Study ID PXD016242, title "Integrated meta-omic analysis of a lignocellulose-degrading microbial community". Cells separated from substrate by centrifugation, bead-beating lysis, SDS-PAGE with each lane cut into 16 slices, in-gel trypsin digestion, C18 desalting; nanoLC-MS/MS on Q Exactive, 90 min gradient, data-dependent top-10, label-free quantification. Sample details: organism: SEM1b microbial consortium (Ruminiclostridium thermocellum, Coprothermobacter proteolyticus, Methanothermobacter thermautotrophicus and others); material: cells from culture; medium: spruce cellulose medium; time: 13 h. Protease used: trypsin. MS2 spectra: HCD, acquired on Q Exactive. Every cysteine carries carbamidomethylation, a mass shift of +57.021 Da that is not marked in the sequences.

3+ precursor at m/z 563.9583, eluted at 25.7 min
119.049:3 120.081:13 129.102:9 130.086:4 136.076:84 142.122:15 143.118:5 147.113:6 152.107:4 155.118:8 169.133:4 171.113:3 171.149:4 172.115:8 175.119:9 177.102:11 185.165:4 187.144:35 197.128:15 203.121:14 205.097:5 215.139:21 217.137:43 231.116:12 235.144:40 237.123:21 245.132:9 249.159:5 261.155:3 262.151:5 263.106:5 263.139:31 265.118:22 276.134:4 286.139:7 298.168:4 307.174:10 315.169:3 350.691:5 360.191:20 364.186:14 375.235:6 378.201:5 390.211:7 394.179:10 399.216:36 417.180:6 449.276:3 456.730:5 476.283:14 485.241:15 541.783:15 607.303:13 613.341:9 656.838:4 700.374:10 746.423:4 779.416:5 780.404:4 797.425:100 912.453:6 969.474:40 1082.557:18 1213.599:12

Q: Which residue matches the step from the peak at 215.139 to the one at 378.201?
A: Gap: 163.062 | Match: tyrosine (Y) | Residue mass: 163.063

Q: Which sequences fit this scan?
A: ITYVMIGDPSHTLSR [almost certain]

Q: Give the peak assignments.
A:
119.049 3 unknown
120.081 13 unknown
129.102 9 unknown
130.086 4 unknown
136.076 84 Y immonium
142.122 15 unknown
143.118 5 int. IG-CO
147.113 6 unknown
152.107 4 unknown
155.118 8 unknown
169.133 4 unknown
171.113 3 int. IG
171.149 4 unknown
172.115 8 unknown
175.119 9 y1
177.102 11 unknown
185.165 4 unknown
187.144 35 a2
197.128 15 b2-H2O
203.121 14 int. VM-CO
205.097 5 unknown
215.139 21 b2
217.137 43 int. MI-CO
231.116 12 int. VM
235.144 40 int. YV-CO
237.123 21 int. TY-CO
245.132 9 int. MI
249.159 5 unknown
261.155 3 unknown
262.151 5 y2
263.106 5 unknown
263.139 31 int. YV
265.118 22 int. TY
276.134 4 unknown
286.139 7 int. IGD
298.168 4 y5-H2O++
307.174 10 y5++
315.169 3 unknown
350.691 5 y6++
360.191 20 b3-H2O
364.186 14 int. TYV
375.235 6 y3
378.201 5 b3
390.211 7 y7-H2O++
394.179 10 int. YVM
399.216 36 y7++
417.180 6 int. MIGD
449.276 3 unknown
456.730 5 y8++
476.283 14 y4
485.241 15 y9++
541.783 15 y10++
607.303 13 y11++
613.341 9 y5
656.838 4 y12++
700.374 10 y6
746.423 4 unknown
779.416 5 y7-H2O
780.404 4 y7-NH3
797.425 100 y7
912.453 6 y8
969.474 40 y9
1082.557 18 y10
1213.599 12 y11

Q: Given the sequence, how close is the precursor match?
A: Taking 563.9591 as the calculated m/z, the error equals -1.5 ppm.

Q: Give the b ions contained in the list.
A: b2 and b3.